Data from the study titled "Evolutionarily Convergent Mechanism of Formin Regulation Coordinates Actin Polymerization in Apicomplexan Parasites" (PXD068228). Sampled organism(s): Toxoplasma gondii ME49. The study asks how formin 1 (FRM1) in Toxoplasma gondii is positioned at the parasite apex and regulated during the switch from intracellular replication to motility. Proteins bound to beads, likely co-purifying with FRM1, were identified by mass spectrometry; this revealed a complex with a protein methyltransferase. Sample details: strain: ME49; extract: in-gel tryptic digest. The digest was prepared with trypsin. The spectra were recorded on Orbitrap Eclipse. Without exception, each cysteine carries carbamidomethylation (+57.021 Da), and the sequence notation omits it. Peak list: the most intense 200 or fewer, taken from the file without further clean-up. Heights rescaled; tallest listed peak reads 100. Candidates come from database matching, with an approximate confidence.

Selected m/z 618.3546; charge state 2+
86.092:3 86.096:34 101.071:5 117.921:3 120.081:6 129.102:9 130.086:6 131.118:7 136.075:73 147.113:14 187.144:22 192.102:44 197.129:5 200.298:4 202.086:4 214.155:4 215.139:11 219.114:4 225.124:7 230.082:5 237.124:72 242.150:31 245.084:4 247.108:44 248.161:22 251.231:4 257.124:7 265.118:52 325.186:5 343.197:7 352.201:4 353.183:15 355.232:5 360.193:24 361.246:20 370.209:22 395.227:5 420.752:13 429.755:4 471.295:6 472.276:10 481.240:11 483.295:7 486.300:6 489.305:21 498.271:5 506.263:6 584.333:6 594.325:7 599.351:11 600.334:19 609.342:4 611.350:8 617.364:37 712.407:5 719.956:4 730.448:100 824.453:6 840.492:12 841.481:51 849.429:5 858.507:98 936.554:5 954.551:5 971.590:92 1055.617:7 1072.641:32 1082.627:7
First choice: YTIQLQQLTK (confidence 0.99)
Elemental formula: C56H94N14O17
Theoretical neutral mass: 1234.6921 Da
Intensity explained: 81%
Bonds covered: 8 of 9
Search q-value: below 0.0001
Matched peaks:
  730.45 y6
  858.51 y7
  971.59 y8
  136.08 imm Y
  237.12 a2
  265.12 b2
  841.48 y7-NH3
  247.11 b2-H2O
  86.10 imm L/I
  1072.64 y9
  242.15 int(IQ)
  360.19 b3-H2O
  248.16 y2
  370.21 int(QLQ)
  187.14 int(TI-CO)
  489.31 y4
  361.25 y3
  600.33 y5-NH3
  147.11 y1
  420.75 y7-H2O++
  840.49 y7-H2O
  215.14 int(TI)
  599.35 y5-H2O
  472.28 y4-NH3
  129.10 y1-H2O
  483.30 int(IQLQ)
  1055.62 y9-NH3
  343.20 int(TIQ)
  257.12 int(QQ)
  486.30 y8++
  471.30 y4-H2O
  506.26 b4
  130.09 y1-NH3
  101.07 imm Q
  355.23 int(IQL)
  498.27 int(QLQQ)
  197.13 int(TI-H2O)
  325.19 int(TIQ-H2O)
  429.76 y7++
  214.16 int(IQ-CO)